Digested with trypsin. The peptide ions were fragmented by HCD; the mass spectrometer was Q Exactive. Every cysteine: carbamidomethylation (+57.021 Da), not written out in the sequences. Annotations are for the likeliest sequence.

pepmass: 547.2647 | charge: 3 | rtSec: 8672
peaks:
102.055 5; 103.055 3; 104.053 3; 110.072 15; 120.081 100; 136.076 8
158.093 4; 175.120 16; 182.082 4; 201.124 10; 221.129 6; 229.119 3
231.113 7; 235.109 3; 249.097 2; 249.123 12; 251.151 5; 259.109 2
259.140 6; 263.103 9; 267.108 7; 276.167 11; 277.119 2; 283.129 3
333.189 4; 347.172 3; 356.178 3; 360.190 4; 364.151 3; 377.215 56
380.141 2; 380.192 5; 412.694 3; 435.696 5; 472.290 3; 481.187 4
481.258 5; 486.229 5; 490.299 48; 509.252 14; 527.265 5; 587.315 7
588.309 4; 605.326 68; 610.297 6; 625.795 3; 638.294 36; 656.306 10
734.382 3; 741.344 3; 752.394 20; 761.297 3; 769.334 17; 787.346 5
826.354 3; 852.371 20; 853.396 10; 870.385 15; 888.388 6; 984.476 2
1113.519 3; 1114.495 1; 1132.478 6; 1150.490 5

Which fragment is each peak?
a1 102.06; imm M 104.05; imm H 110.07; imm F 120.08; y1-NH3 158.09; y1 175.12; internal DL-CO 201.12; internal DL 229.12; internal FD-CO 235.11; internal HE-H2O 249.10; a2 249.12; internal LH 251.15; b2-H2O 259.11; y2-NH3 259.14; internal FD 263.10; internal HE 267.11; y2 276.17; b2 277.12; y3-NH3 360.19; internal TFD 364.15; y3 377.22; internal LHE 380.19; b7-H2O^2+ 435.70; y4-H2O 472.29; y4 490.30; b4-H2O 509.25; b4 527.27; y5-H2O 587.32; y5 605.33; y10^2+ 625.80; b5-H2O 638.29; b5 656.31; y6-H2O 734.38; y6 752.39; b6-H2O 769.33; b6 787.35; b7-H2O 870.39; b7 888.39; y8 984.48; y9 1113.52; b9-H2O 1132.48; b9 1150.49

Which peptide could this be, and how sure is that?
EFLHEMTFDLTTR (confidence 99%)